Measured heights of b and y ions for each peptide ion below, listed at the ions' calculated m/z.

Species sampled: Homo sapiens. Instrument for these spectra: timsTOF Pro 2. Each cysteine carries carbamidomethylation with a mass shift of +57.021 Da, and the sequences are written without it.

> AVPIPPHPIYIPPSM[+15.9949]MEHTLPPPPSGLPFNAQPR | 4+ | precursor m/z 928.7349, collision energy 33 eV
[272.172, 71] "y2";
[400.230, 49] "y3";
[415.219, 97] "y7^2";
[471.267, 64] "y4";
[585.310, 43] "y5";
[592.315, 61] "y11^2";
[599.853, 81] "b11^2";
[640.841, 81] "y12^2";
[689.367, 100] "y13^2";
[732.379, 48] "y6";
[737.894, 80] "y14^2";
[829.432, 53] "y7";
[999.537, 44] "y9";
[1119.576, 72] "b20^2";
[1168.103, 94] "b21^2";
[1183.622, 36] "y11";
[1198.698, 32] "b11";
[1280.675, 76] "y12";
[1295.751, 5] "b12";
[1385.708, 66] "b26^2";
[1442.250, 46] "b27^2"

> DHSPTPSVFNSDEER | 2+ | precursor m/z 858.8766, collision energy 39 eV
[253.093, 62] "b2";
[340.125, 80] "b3";
[433.204, 44] "y3";
[437.178, 100] "b4";
[538.226, 63] "b5";
[635.278, 50] "b6";
[749.306, 28] "y6";
[1082.490, 73] "b10";
[1179.528, 41] "y10";
[1377.628, 53] "y12";
[1464.660, 67] "y13"

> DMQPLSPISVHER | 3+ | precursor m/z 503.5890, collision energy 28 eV
[247.075, 15] "b2";
[304.162, 25] "y2";
[375.133, 32] "b3";
[419.233, 100] "y7^2";
[441.220, 25] "y3";
[462.749, 25] "y8^2";
[519.291, 45] "y9^2";
[540.289, 62] "y4";
[567.817, 29] "y10^2";
[627.321, 26] "y5";
[631.846, 23] "y11^2";
[740.405, 26] "y6";
[837.458, 63] "y7";
[924.490, 27] "y8";
[1037.574, 21] "y9"

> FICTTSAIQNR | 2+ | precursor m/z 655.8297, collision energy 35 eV
[261.160, 49] "b2";
[417.220, 83] "y3";
[421.190, 55] "b3";
[522.238, 57] "b4";
[530.305, 66] "y4";
[601.342, 100] "y5";
[688.374, 38] "y6";
[781.355, 24] "b7";
[789.421, 73] "y7";
[890.469, 56] "y8";
[894.439, 29] "b8";
[1050.500, 54] "y9";
[1163.584, 72] "y10"

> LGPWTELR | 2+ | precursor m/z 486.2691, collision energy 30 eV
[417.246, 35] "y3";
[454.245, 22] "b4";
[518.293, 100] "y4";
[704.373, 78] "y5";
[801.425, 26] "y6";
[858.447, 21] "y7"

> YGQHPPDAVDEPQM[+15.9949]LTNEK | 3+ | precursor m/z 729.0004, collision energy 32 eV
[390.198, 24] "y3";
[483.227, 47] "b9^2";
[486.210, 54] "b4";
[488.742, 100] "y8^2";
[491.246, 32] "y4";
[540.741, 41] "b10^2";
[553.263, 46] "y9^2";
[583.262, 32] "b5";
[604.330, 34] "y5";
[605.262, 49] "b11^2";
[610.777, 35] "y10^2";
[653.789, 8] "b12^2";
[660.311, 51] "y11^2";
[717.818, 8] "b13^2";
[751.365, 14] "y6";
[791.336, 34] "b14^2";
[795.342, 34] "b7";
[847.878, 43] "b15^2";
[866.379, 42] "b8";
[879.424, 34] "y7";
[898.401, 43] "b16^2";
[965.448, 35] "b9";
[976.477, 50] "y8";
[1080.474, 12] "b10";
[1105.519, 13] "y9";
[1209.517, 27] "b11";
[1220.546, 8] "y10";
[1319.615, 28] "y11"

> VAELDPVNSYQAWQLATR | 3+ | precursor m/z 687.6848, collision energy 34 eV
[276.167, 100] "y2";
[300.155, 70] "b3";
[347.204, 52] "y3";
[413.239, 70] "b4";
[460.288, 73] "y4";
[528.266, 80] "b5";
[588.346, 55] "y5";
[612.312, 72] "y10^2";
[625.319, 45] "b6";
[724.388, 70] "b7";
[767.394, 69] "y13^2";
[774.426, 46] "y6";
[845.463, 80] "y7";
[925.463, 53] "b9";
[973.521, 61] "y8";
[1088.526, 68] "b10";
[1136.585, 47] "y9";
[1216.584, 47] "b11"

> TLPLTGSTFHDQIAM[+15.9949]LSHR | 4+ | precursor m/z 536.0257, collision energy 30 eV
[215.139, 37] "b2";
[312.192, 61] "b3";
[399.210, 51] "y3";
[486.258, 100] "y8^2";
[512.294, 70] "y4";
[543.772, 81] "y9^2";
[583.345, 22] "b6";
[659.329, 57] "y5";
[730.366, 51] "y6";
[808.386, 54] "y14^2";
[843.451, 65] "y7";
[858.910, 86] "y15^2";
[971.509, 31] "y8";
[1086.536, 40] "y9"

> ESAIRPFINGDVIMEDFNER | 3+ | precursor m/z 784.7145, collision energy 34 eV
[401.203, 32] "b4";
[418.204, 57] "y3";
[514.780, 11] "b9^2";
[576.771, 57] "y9^2";
[600.804, 86] "b11^2";
[680.300, 100] "y5";
[706.880, 94] "b13^2";
[809.342, 43] "y6";
[914.509, 40] "b8";
[940.383, 75] "y7";
[1053.467, 62] "y8";
[1200.601, 24] "b11";
[1299.669, 38] "b12";
[1412.753, 39] "b13"